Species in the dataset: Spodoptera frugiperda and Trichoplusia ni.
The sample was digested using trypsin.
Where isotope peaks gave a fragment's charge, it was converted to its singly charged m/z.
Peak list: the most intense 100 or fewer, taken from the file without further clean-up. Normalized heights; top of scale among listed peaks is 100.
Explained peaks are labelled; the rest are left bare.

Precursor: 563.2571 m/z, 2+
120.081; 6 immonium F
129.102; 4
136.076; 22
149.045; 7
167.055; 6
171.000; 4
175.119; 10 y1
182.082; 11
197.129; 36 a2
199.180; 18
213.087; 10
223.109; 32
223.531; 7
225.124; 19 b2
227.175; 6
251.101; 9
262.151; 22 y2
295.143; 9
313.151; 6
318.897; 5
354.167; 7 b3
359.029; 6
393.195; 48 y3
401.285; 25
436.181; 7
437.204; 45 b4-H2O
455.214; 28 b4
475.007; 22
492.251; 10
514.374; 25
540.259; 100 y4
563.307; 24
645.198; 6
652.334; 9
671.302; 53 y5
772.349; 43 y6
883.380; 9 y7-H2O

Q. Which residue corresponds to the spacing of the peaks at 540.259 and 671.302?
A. The step is 131.043; methionine (M) has residue mass 131.040 and matches it.

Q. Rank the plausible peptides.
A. (pyro)-QIETMFMSR, 99%